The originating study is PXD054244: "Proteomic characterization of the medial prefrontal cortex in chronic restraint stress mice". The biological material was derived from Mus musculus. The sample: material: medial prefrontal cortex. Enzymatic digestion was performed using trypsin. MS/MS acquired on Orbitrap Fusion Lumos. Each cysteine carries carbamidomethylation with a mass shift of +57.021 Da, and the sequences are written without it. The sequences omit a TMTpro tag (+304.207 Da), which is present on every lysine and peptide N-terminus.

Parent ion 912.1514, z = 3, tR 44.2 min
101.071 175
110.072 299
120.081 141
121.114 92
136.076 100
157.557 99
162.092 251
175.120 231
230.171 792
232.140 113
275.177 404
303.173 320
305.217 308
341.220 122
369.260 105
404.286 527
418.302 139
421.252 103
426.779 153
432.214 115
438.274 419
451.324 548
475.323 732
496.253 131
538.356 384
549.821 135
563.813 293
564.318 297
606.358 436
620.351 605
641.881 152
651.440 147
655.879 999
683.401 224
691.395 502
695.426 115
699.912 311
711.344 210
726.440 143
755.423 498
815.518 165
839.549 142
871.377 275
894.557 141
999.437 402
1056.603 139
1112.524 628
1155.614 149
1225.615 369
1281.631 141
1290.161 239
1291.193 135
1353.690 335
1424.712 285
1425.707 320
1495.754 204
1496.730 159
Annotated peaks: 175.120: y1 +R, 232.140: y2 +G, 496.253: y4 +TY, 711.344: y6 +SQ, 871.377: y7 +C, 999.437: y8 +Q, 1112.524: y9 +L, 1225.615: y10 +L, 1353.690: y11 +Q, 1424.712: y12 +A, 1495.754: y13 +A, 369.260: b1++ +K, 426.779: b2++ +D, 563.813: b4++ +CN, 620.351: b5++ +L, 655.879: b6++ +A, 691.395: b7++ +A, 755.423: b8++ +Q, 101.071: immonium Q, 136.076: immonium Y, 305.217: cleaved tag, 564.318: b4++ iso1, 1425.707: y12 iso1
Interpretation: KDCNLAAQLLQCSQTYGR
Match probability: 99%
Modifications: only the fixed ones
Monoisotopic mass: 2733.4187 Da
Error: +5.0 ppm
Matched intensity: 47%
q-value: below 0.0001
From protein: Brain-enriched guanylate kinase-associated protein (Begain, Q68EF6)
Protein positions: 122-139
Species: Mus musculus
Residues the ladder does not order: C3-N4, S13-Q14, T15-Y16